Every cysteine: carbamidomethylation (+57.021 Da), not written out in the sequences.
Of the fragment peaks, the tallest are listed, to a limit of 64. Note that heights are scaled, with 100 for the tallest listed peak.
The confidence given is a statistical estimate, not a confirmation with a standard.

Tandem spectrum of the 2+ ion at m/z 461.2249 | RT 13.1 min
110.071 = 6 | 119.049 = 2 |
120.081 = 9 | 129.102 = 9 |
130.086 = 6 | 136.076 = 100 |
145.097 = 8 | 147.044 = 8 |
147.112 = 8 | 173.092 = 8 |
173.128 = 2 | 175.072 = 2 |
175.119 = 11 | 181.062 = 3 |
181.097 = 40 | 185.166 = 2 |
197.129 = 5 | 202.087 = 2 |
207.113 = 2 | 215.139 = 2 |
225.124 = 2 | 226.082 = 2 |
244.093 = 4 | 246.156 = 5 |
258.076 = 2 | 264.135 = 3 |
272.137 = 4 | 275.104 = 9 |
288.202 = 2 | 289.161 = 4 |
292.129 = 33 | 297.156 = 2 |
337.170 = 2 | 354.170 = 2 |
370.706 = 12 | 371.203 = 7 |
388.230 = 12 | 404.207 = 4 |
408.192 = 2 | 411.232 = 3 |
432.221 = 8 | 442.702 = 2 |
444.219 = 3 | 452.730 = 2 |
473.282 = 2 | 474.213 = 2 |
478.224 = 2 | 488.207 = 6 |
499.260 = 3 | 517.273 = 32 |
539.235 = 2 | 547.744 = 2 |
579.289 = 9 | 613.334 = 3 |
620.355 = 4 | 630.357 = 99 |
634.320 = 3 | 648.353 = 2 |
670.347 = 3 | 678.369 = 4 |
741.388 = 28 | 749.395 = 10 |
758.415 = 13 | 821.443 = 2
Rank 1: ENVFGEAR
Conf.: 90%
Mods: none; Calculated mass: 920.4352 Da; Matched intensity: 8%; Precursor neutral mass: 920.435 Da; Order taken from the database: E1-N2, G5-E6
Fragment ions: y1 at 175.119; y2 at 246.156; y4 at 432.221; y5 at 579.289; b2 at 244.093; b2-18 at 226.082; imm F at 120.081

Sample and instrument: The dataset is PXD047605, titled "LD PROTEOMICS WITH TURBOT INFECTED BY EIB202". The material is from Scophthalmus maximus. Experimental condition: material: liver lipid droplets; time: 48 hours post-injection; treatment: PBS injection (control). The peptides result from digestion with trypsin. Acquired on Q Exactive HF with HCD.